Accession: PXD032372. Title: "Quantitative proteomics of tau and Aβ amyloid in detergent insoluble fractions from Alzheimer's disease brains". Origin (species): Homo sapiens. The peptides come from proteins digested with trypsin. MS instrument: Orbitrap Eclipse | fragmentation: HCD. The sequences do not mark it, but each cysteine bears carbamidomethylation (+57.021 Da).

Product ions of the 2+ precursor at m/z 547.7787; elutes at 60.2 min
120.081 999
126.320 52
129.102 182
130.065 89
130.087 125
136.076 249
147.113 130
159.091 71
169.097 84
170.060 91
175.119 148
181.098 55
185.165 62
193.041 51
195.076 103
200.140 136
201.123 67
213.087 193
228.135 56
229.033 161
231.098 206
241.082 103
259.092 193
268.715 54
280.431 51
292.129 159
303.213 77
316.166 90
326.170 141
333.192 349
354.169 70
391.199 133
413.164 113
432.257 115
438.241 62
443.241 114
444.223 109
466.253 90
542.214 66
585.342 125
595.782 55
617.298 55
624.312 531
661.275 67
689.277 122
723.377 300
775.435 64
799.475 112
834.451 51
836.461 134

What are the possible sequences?
EEIVYQWK [confident]

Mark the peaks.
{"129.10": "y1-H2O", "130.09": "y1-NH3", "136.08": "Imm-Y", "147.11": "y1", "159.09": "Imm-W", "231.10": "a2", "241.08": "b2-H2O", "259.09": "b2", "316.17": "y2-NH3", "333.19": "y2", "354.17": "b3-H2O", "391.20": "VYQ internal", "443.24": "y3-H2O", "444.22": "y3-NH3", "624.31": "y4", "723.38": "y5", "836.46": "y6"}

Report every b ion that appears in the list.
b2.

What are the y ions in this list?
y1, y2, y4, y5 and y6.

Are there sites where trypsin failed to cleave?
No, none.

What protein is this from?
Gamma-aminobutyric acid receptor subunit gamma-2 (GABRG2, P18507), residues 216 to 223.